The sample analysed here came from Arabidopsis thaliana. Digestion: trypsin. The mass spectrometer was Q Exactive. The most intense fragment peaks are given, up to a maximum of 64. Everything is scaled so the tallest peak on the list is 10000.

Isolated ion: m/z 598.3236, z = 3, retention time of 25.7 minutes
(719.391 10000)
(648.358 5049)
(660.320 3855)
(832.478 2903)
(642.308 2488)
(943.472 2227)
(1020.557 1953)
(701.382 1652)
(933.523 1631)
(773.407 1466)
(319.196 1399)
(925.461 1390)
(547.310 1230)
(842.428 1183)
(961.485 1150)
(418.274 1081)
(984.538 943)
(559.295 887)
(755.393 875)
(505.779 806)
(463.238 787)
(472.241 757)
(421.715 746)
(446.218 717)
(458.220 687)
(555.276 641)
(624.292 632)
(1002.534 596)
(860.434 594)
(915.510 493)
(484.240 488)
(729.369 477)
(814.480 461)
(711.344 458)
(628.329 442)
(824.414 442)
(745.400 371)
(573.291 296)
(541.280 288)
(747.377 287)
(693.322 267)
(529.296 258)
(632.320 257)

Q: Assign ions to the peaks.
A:
319.20	y3 +TAK
418.27	y4 +V
547.31	y5 +E
648.36	y6 +T
719.39	y7 +A
832.48	y8 +L
933.52	y9 +T
1020.56	y10 +S
458.22	b4
660.32	b6 +TT
773.41	b7 +I
860.43	b8 +S
961.49	b9 +T
529.30	y5-H2O
701.38	y7-H2O
814.48	y8-H2O
915.51	y9-H2O
1002.53	y10-H2O
642.31	b6-H2O
755.39	b7-H2O
842.43	b8-H2O
421.72	b8-H2O^2
943.47	b9-H2O
472.24	b9-H2O^2
729.37	b14-NH3^2

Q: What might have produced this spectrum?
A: DVKDTTISTLATEVTAK (confident)